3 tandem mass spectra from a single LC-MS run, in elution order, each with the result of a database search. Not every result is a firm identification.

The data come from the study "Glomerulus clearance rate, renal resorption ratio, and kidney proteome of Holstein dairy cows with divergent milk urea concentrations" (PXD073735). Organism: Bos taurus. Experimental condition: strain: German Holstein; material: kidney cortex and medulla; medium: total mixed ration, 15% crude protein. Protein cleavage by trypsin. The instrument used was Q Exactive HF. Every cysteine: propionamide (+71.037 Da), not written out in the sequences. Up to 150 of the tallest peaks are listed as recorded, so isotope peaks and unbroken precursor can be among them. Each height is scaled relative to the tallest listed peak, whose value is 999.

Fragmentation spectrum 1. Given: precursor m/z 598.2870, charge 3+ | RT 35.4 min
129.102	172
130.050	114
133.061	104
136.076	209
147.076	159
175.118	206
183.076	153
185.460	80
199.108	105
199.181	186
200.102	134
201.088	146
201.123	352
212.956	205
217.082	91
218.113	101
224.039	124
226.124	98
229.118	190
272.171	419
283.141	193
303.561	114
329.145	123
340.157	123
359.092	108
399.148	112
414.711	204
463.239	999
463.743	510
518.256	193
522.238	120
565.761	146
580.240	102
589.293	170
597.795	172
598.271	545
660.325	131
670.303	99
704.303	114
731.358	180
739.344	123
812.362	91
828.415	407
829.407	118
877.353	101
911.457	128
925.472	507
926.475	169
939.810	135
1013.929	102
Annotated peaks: y1 at 175.118, y4 at 518.256, y5 at 589.293, y6 at 660.325, y7 at 731.358, y8 at 828.415, y8^2 at 414.711, y9 at 925.472, y9^2 at 463.239, b2 at 200.102, b3 at 329.145, b8 at 739.344, b2-NH3 at 183.076, AE internal at 201.088, PGQ internal at 283.141, GPGQ internal at 340.157, y9^2 M+1 at 463.743, y9 M+1 at 926.475
Possible identities:
1) AQEGPGQAEPPAAAAE(me)ER (prob. 45%)
2) AQEGPGQAEPPAAAAEE(me)R (prob. 45%)

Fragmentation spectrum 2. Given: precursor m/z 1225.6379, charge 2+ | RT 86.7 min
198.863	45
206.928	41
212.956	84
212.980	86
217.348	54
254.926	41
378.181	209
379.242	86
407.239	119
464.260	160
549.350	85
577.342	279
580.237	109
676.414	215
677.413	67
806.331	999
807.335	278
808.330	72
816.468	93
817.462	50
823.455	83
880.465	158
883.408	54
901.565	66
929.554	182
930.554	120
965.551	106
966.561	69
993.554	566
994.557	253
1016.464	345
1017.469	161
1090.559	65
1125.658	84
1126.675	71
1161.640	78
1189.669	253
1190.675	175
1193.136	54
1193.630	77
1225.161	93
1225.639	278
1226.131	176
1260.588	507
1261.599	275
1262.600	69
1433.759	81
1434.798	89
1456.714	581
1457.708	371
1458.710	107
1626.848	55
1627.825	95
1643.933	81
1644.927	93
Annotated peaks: y3 at 378.181, y5 at 580.237, y7 at 806.331, y9 at 1016.464, y11 at 1260.588, y13 at 1456.714, y20^2 at 1090.559, b4 at 407.239, b5 at 464.260, b6 at 577.342, b7 at 676.414, b8 at 823.455, b9 at 880.465, b10 at 993.554, b12 at 1189.669, b16 at 1643.933, b9-CH4SO at 816.468, b10-CH4SO at 929.554, a4 at 379.242, a6 at 549.350, prec-CH4SO^2 at 1193.136, b7 M+1 at 677.413, y7 M+1 at 807.335, b10-CH4SO M+1 at 930.554, b10 M+1 at 994.557, y9 M+1 at 1017.469, b12 M+1 at 1190.675, prec-CH4SO^2 M+1 at 1193.630, y11 M+1 at 1261.599, y11 M+2 at 1262.600, y13 M+1 at 1457.708, y13 M+2 at 1458.710, b16 M+1 at 1644.927
Possible identities:
1) AVVHGIVM(ox)GIPVPFPIPESDGCK isolated at M+1 (prob. 99%)

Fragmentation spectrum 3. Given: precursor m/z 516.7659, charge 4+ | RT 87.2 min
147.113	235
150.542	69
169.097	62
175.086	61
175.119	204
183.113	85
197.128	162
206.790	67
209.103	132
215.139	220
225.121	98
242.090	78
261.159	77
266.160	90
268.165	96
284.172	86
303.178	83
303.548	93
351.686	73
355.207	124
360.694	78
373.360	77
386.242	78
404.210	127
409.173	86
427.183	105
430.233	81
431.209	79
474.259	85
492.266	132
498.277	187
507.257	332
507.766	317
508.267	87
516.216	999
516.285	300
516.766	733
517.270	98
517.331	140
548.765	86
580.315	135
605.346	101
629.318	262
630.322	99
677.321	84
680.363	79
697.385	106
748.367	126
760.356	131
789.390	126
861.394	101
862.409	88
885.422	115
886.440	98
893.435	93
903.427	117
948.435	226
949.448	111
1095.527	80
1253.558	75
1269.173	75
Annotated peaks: y1 at 175.119, y4 at 498.277, y5 at 629.318, y6 at 760.356, y7 at 861.394, y7^2 at 431.209, y8 at 948.435, y11 at 1253.558, b2 at 215.139, b4 at 430.233, b7 at 697.385, b2-H2O at 197.128, b6-H2O at 580.315, b7-NH3 at 680.363, PAV internal at 268.165, y5 M+1 at 630.322
Possible identities:
1) LTNTPAVISAFSTMMSVHR isolated at M+1 (prob. 99%)